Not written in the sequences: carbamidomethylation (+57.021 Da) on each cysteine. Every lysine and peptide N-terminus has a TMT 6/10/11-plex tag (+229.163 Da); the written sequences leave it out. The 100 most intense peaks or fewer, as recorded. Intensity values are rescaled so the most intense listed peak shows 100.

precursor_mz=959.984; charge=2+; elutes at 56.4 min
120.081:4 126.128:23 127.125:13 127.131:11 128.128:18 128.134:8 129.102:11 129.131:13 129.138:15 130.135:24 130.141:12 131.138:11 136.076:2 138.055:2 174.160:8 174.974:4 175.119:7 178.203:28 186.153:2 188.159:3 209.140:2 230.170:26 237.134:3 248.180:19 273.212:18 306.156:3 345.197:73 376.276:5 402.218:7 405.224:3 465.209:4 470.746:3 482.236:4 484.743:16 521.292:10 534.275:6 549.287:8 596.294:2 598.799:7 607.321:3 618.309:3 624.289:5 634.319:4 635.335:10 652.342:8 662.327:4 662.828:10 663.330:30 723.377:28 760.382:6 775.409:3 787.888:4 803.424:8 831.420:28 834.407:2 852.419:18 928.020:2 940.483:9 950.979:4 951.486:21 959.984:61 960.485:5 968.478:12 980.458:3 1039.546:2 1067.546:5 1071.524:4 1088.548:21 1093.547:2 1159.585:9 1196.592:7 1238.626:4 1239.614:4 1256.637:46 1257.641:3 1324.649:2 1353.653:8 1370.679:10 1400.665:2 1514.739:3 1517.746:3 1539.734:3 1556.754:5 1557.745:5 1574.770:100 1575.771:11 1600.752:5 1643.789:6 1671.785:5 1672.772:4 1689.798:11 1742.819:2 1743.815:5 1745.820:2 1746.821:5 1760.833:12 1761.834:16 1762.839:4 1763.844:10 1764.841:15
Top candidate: DGFNPAHVEAGLYGSR
ID confidence: 99%
Also possible: none in contention
Elemental formula: C82[13C]4H128N23[15N]O26
Calculated monoisotopic mass: 1917.9536 Da
Residues the ladder does not order: Y13-S15
Fragment assignments: Imm-F (120.081), reporter (126.128), reporter (127.125), reporter (127.131), reporter (128.128), reporter (128.134), reporter (129.131), reporter (129.138), reporter (130.135), reporter (130.141), reporter (131.138), Imm-Y (136.076), y(1) (175.119), internal-HV-CO (209.140), whole tag (230.170), internal-HV (237.134), internal-PAH (306.156), b(1) (345.197), b(2) (402.218), internal-PAHV (405.224), y(4)-NH3 (465.209), y(4) (482.236), a(3) (521.292), b(8) 2+ (534.275), b(3) (549.287), b(9) 2+ (598.799), b(10) 2+ (634.319), a(4) (635.335), y(6) (652.342), b(11) 2+ (662.828), b(4) (663.330), y(7) (723.377), b(5) (760.382), y(15) 2+ (787.888), a(6) (803.424), b(6) (831.420), y(8)-H2O (834.407), y(8) (852.419), a(7) (940.483), parent-H2O 2+ (950.979), y(9) (951.486), parent 2+ (959.984), parent 2+ isotope (960.485), b(7) (968.478), a(8) (1039.546), b(8) (1067.546), y(10)-NH3 (1071.524), y(10) (1088.548), y(11) (1159.585), b(9) (1196.592), y(12)-H2O (1238.626), y(12)-NH3 (1239.614), y(12) (1256.637), y(12) isotope (1257.641), b(11) (1324.649), y(13)-NH3 (1353.653), y(13) (1370.679), y(14) (1517.746), y(15)-H2O (1556.754), y(15)-H2O isotope (1557.745), y(15) (1574.770), y(15) isotope (1575.771)

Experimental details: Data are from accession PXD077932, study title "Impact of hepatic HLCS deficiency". Sample origin: Mus musculus. Conditions of this sample: run type: fraction series; material: liver; genotype: Hlcs floxed; time: 24 h fasted; tmt mix: eGFP-injected control and iCre-injected Hlcs liver knockout; fraction: 16. The sample was digested using trypsin. Instrument: Orbitrap Fusion Lumos, HCD.